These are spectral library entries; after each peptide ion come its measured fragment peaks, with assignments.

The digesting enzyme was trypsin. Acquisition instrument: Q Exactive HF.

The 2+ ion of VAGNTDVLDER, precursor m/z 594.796
171.113 / 47% (b2)
175.118 / 26% (y1)
187.144 / 24%
201.123 / 28%
207.112 / 19%
226.119 / 13%
228.133 / 17% (b3)
235.107 / 22%
244.167 / 13%
304.160 / 100% (y2)
361.200 / 17%
419.191 / 16% (y3)
532.273 / 21% (y4)
631.338 / 51% (y5)
632.330 / 18%
746.363 / 23% (y6)
747.379 / 16%
847.404 / 18% (y7)
1018.477 / 74% (y9)
Est. probability: 99%

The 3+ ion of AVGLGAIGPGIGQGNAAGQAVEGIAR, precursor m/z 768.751
155.081 / 7% (internal GP)
171.112 / 27% (b2)
172.072 / 5% (internal GN)
173.128 / 10%
175.118 / 11% (y1)
185.128 / 5% (internal AI)
186.087 / 27% (internal GQ)
212.102 / 10% (internal GPG)
226.081 / 6%
228.133 / 51% (b3)
242.151 / 6% (internal LGA)
243.109 / 7% (internal GQG)
246.155 / 33% (y2)
257.123 / 12% (internal NAA)
258.145 / 6%
297.193 / 9%
299.170 / 26% (internal IGQ)
313.221 / 25% (a4)
341.218 / 8% (b4)
353.217 / 10%
356.192 / 12% (internal GIGQ)
370.204 / 11%
382.209 / 7%
399.236 / 8% (y4-NH3)
412.254 / 7%
416.259 / 54% (y4)
424.254 / 8%
428.187 / 10%
441.280 / 27% (a6)
469.275 / 40% (b6)
483.291 / 8%
486.292 / 10%
510.263 / 9% (internal PGIGQG)
537.340 / 10%
545.303 / 57% (y5)
582.360 / 10% (b7)
644.370 / 70% (y6)
681.332 / 11%
695.343 / 11%
715.407 / 77% (y7)
746.976 / 9%
752.372 / 23%
833.953 / 9%
843.473 / 14% (y8)
900.484 / 100% (y9)
906.544 / 10% (b11)
971.523 / 78% (y10)
1042.550 / 21% (y11)
1213.616 / 31% (y13)
1398.696 / 13% (y15)
Est. probability: 99%